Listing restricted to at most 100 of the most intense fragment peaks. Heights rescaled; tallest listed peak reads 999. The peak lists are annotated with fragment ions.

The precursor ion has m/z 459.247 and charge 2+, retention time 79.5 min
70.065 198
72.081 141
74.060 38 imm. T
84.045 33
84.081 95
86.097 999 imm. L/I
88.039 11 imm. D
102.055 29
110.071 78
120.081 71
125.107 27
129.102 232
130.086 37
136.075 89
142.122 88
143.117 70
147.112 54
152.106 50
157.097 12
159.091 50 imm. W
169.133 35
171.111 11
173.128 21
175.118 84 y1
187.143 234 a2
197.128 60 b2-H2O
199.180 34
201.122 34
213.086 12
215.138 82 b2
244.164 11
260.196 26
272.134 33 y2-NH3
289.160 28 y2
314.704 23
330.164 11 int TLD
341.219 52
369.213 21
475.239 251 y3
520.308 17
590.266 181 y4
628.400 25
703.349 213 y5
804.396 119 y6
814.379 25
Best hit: LTLDWNR 99%
Theoretical neutral mass: 916.4767 Da | Share of listed intensity explained: 59% | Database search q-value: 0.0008 | Neutral mass: 916.479 Da

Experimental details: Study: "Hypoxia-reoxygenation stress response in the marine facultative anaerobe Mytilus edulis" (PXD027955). Sample organism: Mytilus edulis. Experimental condition: material: digestive gland mitochondria; extract: phosphoprotein enrichment; treatment: normoxic control. The peptides result from digestion with trypsin. Recorded on Q Exactive.